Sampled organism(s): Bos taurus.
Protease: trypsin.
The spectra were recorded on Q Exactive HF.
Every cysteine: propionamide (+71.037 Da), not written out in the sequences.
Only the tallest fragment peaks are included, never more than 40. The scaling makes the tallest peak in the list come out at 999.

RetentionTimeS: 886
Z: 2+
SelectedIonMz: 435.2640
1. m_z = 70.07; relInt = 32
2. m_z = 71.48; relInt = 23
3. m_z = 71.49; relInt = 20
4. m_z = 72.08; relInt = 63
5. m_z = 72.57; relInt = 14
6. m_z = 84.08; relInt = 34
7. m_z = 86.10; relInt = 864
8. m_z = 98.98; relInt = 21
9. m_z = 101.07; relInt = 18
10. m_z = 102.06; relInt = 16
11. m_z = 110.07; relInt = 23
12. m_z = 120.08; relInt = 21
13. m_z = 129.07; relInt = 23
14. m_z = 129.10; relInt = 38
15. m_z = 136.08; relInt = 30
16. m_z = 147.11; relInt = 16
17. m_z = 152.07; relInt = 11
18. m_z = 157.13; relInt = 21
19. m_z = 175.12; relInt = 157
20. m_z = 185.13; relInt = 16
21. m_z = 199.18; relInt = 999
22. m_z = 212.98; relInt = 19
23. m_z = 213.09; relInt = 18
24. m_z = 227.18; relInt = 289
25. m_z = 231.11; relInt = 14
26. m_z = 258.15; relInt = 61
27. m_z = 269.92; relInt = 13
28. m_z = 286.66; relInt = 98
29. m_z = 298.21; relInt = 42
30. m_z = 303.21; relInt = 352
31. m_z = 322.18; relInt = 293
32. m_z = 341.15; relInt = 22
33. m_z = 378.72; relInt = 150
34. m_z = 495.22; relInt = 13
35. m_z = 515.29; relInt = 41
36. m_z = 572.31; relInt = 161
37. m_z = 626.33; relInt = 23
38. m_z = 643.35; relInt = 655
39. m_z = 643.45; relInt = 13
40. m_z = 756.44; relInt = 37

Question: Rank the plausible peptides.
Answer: {"LIAGPDKR": "99%"}

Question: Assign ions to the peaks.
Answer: imm. P at 70.07, imm. K-NH3 at 84.08, imm. L/I at 86.10, internal AG-CO at 101.07, internal AG at 129.07, internal IA-CO at 157.13, y1 at 175.12, internal IA at 185.13, a2 at 199.18, internal PD at 213.09, b2 at 227.18, y4^2+ at 258.15, y5^2+ at 286.66, b3 at 298.21, y2 at 303.21, y6^2+ at 322.18, internal AGPD at 341.15, y7^2+ at 378.72, y4 at 515.29, y5 at 572.31, y6-NH3 at 626.33, y6 at 643.35, y7 at 756.44

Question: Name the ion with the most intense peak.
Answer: That's a2 at m/z 199.18, in other words the first 2 residues (LI), charge 1+, minus CO.

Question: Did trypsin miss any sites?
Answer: 1 altogether: after K7.